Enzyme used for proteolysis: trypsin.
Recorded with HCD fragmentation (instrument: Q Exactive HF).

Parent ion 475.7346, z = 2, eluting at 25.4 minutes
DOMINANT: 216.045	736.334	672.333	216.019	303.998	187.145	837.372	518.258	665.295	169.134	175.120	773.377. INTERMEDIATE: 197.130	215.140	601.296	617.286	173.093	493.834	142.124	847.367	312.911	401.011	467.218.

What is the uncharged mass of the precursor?
949.455 Da, obtained as 2 × (m/z − 1.00728).

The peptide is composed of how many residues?
Number of residues: 8.

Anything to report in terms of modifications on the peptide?
Yes. Modification entry: oxidation on M4.

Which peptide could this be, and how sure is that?
  LTAM[+15.9949]DVER | 99%

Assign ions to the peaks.
173.093 internal TA; 175.120 y(1); 187.145 a(2); 197.130 b(2)-18; 215.140 b(2); 467.218 prec-17^2; 518.258 y(4); 601.296 y(5)-64; 665.295 y(5); 672.333 y(6)-64; 736.334 y(6); 773.377 y(7)-64

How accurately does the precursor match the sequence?
The deviation from the calculated m/z of 475.7342 is +0.8 ppm.